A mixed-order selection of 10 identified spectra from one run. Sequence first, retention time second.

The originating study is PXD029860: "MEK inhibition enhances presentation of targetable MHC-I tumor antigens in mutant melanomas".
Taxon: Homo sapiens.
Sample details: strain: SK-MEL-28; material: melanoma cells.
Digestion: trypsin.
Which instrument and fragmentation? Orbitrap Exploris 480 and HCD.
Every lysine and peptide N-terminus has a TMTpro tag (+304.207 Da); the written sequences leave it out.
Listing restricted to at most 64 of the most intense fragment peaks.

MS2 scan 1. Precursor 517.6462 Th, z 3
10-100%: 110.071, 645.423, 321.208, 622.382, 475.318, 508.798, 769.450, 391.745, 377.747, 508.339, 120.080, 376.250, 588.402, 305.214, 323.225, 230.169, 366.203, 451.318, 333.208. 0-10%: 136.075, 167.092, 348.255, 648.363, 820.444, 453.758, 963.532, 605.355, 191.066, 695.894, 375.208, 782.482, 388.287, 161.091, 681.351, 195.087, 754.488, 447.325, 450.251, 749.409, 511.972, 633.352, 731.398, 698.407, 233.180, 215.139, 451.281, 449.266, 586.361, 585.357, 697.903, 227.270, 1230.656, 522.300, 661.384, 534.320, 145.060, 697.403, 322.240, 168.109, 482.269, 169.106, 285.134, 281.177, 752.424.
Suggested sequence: AVIGHFNGK (prob. 99%)
Annotated peaks:
451.318: y1
508.339: y2
622.382: y3
769.450: y4
453.758: y5²⁺
963.532: y6
482.269: y6²⁺
376.250: b1
475.318: b2
588.402: b3
645.423: b4
782.482: b5
391.745: b5²⁺
522.300: b7²⁺
605.355: y3-NH3
752.424: y4-NH3
348.255: a1
447.325: a2
754.488: a5
511.972: prec-NH3³⁺
167.092: internal-GH-CO
195.087: internal-GH
285.134: internal-HF
110.071: imm H
120.080: imm F
305.214: cleaved tag
tR = 54.7 min

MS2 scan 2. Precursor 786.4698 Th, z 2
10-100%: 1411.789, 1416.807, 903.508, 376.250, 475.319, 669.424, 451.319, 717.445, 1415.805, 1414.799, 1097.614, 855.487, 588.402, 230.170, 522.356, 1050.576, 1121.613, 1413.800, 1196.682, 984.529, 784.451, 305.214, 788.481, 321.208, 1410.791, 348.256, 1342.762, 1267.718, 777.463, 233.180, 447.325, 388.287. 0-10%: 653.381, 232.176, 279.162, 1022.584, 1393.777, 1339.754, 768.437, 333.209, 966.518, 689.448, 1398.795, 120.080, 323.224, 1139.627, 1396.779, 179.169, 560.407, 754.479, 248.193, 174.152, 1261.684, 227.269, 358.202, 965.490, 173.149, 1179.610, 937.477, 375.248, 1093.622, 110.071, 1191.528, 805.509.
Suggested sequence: AVLEADFAK (prob. 99%)
Annotated peaks:
451.319: y1
522.356: y2
669.424: y3
784.451: y4
855.487: y5
984.529: y6
1097.614: y7
1196.682: y8
376.250: b1
475.319: b2
588.402: b3
717.445: b4
788.481: b5
903.508: b6
1050.576: b7
1121.613: b8
966.518: y6-H2O
348.256: a1
447.325: a2
560.407: a3
689.448: a4
1022.584: a7
1093.622: a8
777.463: prec-H2O²⁺
120.080: imm F
305.214: cleaved tag
tR = 71.7 min

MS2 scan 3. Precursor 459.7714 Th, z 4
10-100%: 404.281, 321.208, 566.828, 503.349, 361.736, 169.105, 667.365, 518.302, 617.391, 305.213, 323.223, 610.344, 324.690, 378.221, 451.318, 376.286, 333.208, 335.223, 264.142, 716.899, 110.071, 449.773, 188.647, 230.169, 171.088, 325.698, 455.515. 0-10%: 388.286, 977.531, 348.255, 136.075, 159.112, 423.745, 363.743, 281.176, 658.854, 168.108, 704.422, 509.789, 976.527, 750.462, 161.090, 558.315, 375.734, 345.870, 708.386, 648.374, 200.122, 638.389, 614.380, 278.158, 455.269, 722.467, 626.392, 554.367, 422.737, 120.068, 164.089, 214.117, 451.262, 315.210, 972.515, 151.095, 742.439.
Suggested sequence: VVNSPHRQYK (prob. 99%)
Annotated peaks:
451.318: y1
614.380: y2
742.439: y3
449.773: y4²⁺
518.302: y5²⁺
345.870: y5³⁺
566.828: y6²⁺
378.221: y6³⁺
610.344: y7²⁺
667.365: y8²⁺
716.899: y9²⁺
404.281: b1
503.349: b2
617.391: b3
704.422: b4
509.789: y5-NH3²⁺
558.315: y6-NH3²⁺
658.854: y8-NH3²⁺
708.386: y9-NH3²⁺
376.286: a1
455.269: prec-H2O⁴⁺
455.515: prec-NH3⁴⁺
214.117: internal-VN
110.071: imm H
136.075: imm Y
305.213: cleaved tag
tR = 40.2 min

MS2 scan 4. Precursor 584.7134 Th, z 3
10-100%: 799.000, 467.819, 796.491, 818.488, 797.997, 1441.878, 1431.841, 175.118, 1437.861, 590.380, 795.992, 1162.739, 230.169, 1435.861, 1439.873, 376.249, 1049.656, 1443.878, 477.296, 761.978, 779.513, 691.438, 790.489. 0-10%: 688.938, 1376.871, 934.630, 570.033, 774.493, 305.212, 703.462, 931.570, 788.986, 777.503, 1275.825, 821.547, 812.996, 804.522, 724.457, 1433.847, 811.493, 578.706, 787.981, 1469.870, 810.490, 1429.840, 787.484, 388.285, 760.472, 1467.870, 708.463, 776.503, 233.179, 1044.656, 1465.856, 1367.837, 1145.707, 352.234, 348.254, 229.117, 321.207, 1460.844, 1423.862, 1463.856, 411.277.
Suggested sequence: ATIIDILTKR (prob. 99%)
Annotated peaks:
175.118: y1
708.463: y3
821.547: y4
411.277: y4²⁺
934.630: y5
467.819: y5²⁺
1049.656: y6
1162.739: y7
1275.825: y8
1376.871: y9
688.938: y9²⁺
376.249: b1
477.296: b2
590.380: b3
703.462: b4
818.488: b5
931.570: b6
1044.656: b7
1145.707: b8
691.438: y3-NH3
804.522: y4-NH3
348.254: a1
790.489: a5
578.706: prec-H2O³⁺
305.212: cleaved tag
tR = 83.8 min

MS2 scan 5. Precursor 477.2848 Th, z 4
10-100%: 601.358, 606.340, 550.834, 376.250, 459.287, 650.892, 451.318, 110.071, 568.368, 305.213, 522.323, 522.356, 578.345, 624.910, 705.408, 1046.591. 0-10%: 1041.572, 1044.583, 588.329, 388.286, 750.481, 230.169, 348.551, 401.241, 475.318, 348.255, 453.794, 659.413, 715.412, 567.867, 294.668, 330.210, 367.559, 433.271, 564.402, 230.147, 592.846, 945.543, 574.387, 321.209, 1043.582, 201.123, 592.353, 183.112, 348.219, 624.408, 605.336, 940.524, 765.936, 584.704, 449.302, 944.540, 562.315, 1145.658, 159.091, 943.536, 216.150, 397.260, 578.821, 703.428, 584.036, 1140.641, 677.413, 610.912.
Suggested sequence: ATEVTGHRWLK (prob. 99%)
Annotated peaks:
451.318: y1
564.402: y2
750.481: y3
453.794: y4²⁺
522.323: y5²⁺
348.551: y5³⁺
550.834: y6²⁺
367.559: y6³⁺
601.358: y7²⁺
401.241: y7³⁺
650.892: y8²⁺
715.412: y9²⁺
765.936: y10²⁺
376.250: b1
606.340: b3
705.408: b4
578.821: b8²⁺
592.353: y7-H2O²⁺
592.846: y7-NH3²⁺
459.287: b2-H2O
588.329: b3-H2O
348.255: a1
449.302: a2
578.345: a3
677.413: a4
183.112: internal-VT-H2O
201.123: internal-VT
110.071: imm H
159.091: imm W
305.213: cleaved tag
tR = 55.2 min

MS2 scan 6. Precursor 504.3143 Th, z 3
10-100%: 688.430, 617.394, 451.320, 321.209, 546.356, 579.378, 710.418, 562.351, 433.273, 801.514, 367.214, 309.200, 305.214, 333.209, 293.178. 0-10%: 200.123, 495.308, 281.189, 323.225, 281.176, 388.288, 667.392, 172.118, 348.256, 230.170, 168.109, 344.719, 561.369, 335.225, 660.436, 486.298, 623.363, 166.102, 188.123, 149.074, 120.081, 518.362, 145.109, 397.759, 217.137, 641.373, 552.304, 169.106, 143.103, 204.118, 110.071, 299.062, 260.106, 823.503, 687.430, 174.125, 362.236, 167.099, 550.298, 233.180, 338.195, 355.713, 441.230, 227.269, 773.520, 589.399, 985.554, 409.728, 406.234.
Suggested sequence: GAIAAIMQK (prob. 99%)
Annotated peaks:
451.320: y1
579.378: y2
710.418: y3
355.713: y3²⁺
823.503: y4
362.236: b1
433.273: b2
546.356: b3
617.394: b4
688.430: b5
801.514: b6
561.369: y2-H2O
562.351: y2-NH3
518.362: a3
589.399: a4
660.436: a5
773.520: a6
260.106: internal-MQ
305.214: cleaved tag
tR = 74.1 min

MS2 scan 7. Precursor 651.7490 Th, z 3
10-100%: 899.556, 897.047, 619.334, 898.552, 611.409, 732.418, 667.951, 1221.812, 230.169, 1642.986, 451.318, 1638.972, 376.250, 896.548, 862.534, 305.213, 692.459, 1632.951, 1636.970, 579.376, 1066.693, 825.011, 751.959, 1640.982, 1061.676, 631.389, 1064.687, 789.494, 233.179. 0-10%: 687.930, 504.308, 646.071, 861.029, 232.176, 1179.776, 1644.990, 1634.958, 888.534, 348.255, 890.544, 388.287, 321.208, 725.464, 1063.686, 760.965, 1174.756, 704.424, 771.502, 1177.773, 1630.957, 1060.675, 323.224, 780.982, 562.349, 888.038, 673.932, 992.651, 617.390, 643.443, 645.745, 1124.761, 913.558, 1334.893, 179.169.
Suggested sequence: AQDIPKLQK (prob. 99%)
Annotated peaks:
451.318: y1
579.376: y2
692.459: y3
1124.761: y4
1221.812: y5
611.409: y5²⁺
1334.893: y6
667.951: y6²⁺
725.464: y7²⁺
789.494: y8²⁺
376.250: b1
504.308: b2
619.334: b3
732.418: b4
631.389: b6²⁺
687.930: b7²⁺
751.959: b8²⁺
562.349: y2-NH3
780.982: y8-NH3²⁺
348.255: a1
704.424: a4
645.745: prec-H2O³⁺
646.071: prec-NH3³⁺
643.443: internal-IPK
771.502: internal-PKLQ
305.213: cleaved tag
tR = 61.6 min

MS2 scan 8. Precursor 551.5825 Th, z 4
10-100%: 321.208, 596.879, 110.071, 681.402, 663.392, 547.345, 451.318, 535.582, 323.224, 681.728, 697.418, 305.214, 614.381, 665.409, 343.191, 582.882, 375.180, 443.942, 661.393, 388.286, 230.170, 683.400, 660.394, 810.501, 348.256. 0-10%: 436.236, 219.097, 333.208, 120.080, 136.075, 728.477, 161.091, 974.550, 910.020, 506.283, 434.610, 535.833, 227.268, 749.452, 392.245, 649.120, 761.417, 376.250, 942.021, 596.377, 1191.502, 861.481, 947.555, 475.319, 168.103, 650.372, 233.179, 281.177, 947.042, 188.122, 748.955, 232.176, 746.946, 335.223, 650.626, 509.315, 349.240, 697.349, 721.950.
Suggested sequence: AVADKVHLM[+15.9949]YK (prob. 99%)
Annotated peaks:
451.318: y1
614.381: y2
761.417: y3
506.283: y5²⁺
376.250: b1
475.319: b2
547.345: b5²⁺
596.879: b6²⁺
665.409: b7²⁺
443.942: b7³⁺
721.950: b8²⁺
697.418: y3-CH4SO
810.501: y4-CH4SO
947.555: y5-CH4SO
348.256: a1
535.582: prec-CH4SO⁴⁺
110.071: imm H
136.075: imm Y
305.214: cleaved tag
535.833: prec-CH4SO⁴⁺ 13C
tR = 62.0 min

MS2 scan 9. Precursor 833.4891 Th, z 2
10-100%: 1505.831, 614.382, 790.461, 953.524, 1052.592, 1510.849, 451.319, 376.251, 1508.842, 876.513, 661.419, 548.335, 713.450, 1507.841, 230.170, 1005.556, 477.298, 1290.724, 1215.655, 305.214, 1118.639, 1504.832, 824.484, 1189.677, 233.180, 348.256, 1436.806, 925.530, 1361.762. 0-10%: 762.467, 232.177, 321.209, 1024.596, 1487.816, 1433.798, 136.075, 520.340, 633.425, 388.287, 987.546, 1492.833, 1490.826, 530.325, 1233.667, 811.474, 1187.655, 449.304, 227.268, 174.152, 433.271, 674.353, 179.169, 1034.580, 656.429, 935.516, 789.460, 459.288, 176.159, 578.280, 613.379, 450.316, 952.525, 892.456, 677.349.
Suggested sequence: ATALEYVYK (prob. 99%)
Annotated peaks:
451.319: y1
614.382: y2
713.450: y3
876.513: y4
1005.556: y5
1118.639: y6
1189.677: y7
1290.724: y8
376.251: b1
477.298: b2
548.335: b3
661.419: b4
790.461: b5
953.524: b6
1052.592: b7
1215.655: b8
987.546: y5-H2O
459.288: b2-H2O
530.325: b3-H2O
935.516: b6-H2O
1034.580: b7-H2O
348.256: a1
449.304: a2
520.340: a3
633.425: a4
762.467: a5
925.530: a6
1024.596: a7
1187.655: a8
824.484: prec-H2O²⁺
136.075: imm Y
305.214: cleaved tag
tR = 72.7 min

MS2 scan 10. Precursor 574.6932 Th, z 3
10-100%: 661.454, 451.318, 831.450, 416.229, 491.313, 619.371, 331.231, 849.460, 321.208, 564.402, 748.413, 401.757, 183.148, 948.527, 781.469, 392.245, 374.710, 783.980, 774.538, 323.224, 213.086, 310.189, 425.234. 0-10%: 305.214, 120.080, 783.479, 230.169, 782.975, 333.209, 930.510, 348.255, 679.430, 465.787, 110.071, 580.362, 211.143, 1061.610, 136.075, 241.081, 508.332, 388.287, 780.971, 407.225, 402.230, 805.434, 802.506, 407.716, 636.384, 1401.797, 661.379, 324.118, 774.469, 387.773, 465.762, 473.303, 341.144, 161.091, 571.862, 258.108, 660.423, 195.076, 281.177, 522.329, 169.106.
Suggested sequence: SVQETVLPIK (prob. 99%)
Annotated peaks:
451.318: y1
564.402: y2
661.454: y3
331.231: y3²⁺
774.538: y4
387.773: y4²⁺
392.245: b1
491.313: b2
619.371: b3
748.413: b4
849.460: b5
948.527: b6
1061.610: b7
473.303: b2-H2O
831.450: b5-H2O
930.510: b6-H2O
183.148: internal-LP-CO
211.143: internal-LP
258.108: internal-QE
305.214: cleaved tag
tR = 71.2 min